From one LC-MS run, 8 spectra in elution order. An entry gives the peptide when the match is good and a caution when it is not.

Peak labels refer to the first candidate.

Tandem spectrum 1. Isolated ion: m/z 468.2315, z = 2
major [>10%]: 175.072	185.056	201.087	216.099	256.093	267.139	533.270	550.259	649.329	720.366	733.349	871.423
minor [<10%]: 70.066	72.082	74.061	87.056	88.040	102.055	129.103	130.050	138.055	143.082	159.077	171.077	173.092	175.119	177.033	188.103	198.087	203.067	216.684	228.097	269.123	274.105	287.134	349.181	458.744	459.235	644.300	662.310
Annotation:
mz,ion
175.119,y1
349.181,y3
550.259,y5
649.329,y6
720.366,y7
216.099,b2
287.134,b3
198.087,b2-H2O
269.123,b3-H2O
87.056,a1
188.103,a2
72.082,imm(V)
74.061,imm(T)
Interpretation: NTAVNSSSR
Confidence: probable, 85%
Not ruled out: other (unlikely, 15%)
Protein: Regulator of G-protein signaling 12 (RGS12, O14924)
Species: Homo sapiens
Residues whose order the peaks leave open: N1-T2, N5-S6

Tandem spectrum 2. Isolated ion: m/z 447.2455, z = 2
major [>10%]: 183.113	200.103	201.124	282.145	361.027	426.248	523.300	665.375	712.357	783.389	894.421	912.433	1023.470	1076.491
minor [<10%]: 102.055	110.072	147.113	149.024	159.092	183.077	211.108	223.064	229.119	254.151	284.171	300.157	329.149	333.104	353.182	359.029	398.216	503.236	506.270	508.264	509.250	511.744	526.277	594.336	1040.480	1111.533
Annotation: -
Interpretation: unassigned
A peptide near this m/z would explain some peaks: EVAQEAWQNHK, 3+, precursor 447.22. Ions: y1 147.113, b2 229.119, y2 284.171, b3 300.157, y3 398.216, y4 526.277, y5 712.357, y6 783.389, y7 912.433, y9 1111.533

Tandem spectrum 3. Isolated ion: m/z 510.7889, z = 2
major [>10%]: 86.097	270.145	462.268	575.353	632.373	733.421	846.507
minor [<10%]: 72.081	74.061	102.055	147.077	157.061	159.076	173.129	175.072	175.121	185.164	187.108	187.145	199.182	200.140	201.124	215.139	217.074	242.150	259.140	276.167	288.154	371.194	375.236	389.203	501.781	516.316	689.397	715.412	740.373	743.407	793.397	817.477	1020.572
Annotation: -
Interpretation: unassigned

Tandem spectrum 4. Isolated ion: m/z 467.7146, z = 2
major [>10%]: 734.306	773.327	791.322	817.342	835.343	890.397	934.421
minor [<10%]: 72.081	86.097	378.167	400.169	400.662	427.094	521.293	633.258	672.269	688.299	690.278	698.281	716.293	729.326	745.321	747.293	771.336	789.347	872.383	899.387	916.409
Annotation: -
Interpretation: no peptide assigned

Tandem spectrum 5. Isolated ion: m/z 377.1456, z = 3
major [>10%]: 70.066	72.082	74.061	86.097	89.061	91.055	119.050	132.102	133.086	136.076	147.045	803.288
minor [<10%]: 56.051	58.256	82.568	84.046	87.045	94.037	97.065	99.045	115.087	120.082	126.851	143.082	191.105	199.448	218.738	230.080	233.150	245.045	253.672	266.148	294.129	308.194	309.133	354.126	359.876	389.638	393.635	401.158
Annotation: -
Interpretation: none found

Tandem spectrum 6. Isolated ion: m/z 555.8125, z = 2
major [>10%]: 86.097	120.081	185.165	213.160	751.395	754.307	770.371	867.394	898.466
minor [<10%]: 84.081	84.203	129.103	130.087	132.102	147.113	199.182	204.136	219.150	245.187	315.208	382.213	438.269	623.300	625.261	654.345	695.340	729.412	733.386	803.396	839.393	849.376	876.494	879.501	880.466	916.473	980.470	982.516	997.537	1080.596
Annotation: -
Interpretation: none found

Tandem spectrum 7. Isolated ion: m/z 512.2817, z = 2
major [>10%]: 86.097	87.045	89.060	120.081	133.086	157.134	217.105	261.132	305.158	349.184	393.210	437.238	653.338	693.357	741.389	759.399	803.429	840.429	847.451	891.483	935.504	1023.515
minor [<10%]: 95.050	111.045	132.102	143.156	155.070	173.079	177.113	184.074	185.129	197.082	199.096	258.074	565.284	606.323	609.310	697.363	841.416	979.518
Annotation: -
Interpretation: no peptide assigned

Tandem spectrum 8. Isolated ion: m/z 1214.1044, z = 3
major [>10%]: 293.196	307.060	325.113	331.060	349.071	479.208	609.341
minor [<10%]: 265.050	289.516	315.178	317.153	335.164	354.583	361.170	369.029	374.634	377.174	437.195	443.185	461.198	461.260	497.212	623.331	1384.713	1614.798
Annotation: -
Interpretation: no confident match

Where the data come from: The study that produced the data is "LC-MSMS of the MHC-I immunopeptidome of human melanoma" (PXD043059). Sample: Homo sapiens. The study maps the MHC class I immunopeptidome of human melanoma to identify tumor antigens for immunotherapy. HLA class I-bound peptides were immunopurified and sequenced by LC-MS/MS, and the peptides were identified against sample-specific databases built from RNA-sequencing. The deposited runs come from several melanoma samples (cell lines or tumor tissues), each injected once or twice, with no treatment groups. Tissue or cell lysis in CHAPS buffer, MHC I immunoprecipitation with W6/32 antibody beads, acid elution, C18 stage-tip peptide isolation; nanoLC-MS/MS on Orbitrap (Q Exactive HF / HF-X), positive mode, data-dependent acquisition. Recorded for this sample: extract: MHC class I immunoprecipitated peptides. Protease treatment was omitted before the peptides were measured.